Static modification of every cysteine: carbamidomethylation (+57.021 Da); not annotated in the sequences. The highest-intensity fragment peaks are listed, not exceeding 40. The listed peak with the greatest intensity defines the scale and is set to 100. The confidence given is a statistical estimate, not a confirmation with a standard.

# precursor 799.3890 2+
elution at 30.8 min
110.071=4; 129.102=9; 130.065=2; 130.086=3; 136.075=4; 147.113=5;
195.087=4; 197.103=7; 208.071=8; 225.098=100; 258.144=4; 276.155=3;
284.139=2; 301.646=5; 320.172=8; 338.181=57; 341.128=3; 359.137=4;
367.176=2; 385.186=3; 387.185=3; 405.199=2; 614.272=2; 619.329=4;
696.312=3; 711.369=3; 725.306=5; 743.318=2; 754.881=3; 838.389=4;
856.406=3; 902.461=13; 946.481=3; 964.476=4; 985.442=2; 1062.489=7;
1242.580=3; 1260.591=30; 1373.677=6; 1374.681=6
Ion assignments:
* 147.113 = y1 +K
* 276.155 = y2 +E
* 405.199 = y3 +E
* 619.329 = y5 +TI
* 902.461 = y7 +PW
* 1062.489 = y8 +C
* 1260.591 = y10 +PT
* 1373.677 = y11 +L
* 225.098 = b2 +SH
* 338.181 = b3 +L
* 696.312 = b6 +PTC
* 129.102 = y1-H2O
* 130.086 = y1-NH3
* 258.144 = y2-H2O
* 387.185 = y3-H2O
* 1242.580 = y10-H2O
* 320.172 = b3-H2O
* 197.103 = a2
* 284.139 = PW internal
* 341.128 = PTC-H2O internal
* 359.137 = PTC internal
* 367.176 = PWT-H2O internal
* 385.186 = PWT internal
* 743.318 = PTCPWT internal
* 110.071 = imm H
* 1374.681 = y11 13C
Candidate: SHLPTCPWTIEEK (confident)
Formula: C71H108N18O22S; Calculated mass: 1596.7606 Da; Mass error: +1.8 ppm; Intensity explained: 85%; Bonds covered: 8 of 12; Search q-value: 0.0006; Precursor neutral mass: 1596.763 Da; Order taken from the database: S1-H2, P4-T5, P7-W8, T9-I10

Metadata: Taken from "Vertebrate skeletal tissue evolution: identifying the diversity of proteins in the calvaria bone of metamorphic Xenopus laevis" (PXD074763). The biological material was derived from Xenopus laevis. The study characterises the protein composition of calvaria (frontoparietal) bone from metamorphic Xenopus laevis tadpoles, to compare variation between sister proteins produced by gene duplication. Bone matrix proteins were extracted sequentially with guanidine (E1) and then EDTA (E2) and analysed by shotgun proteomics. The sample: material: calvaria bone (frontoparietal); time: stage NF60 (metamorphic tadpole). Digestion: trypsin. The mass spectrometer used was Q Exactive HF-X, with HCD as the fragmentation method.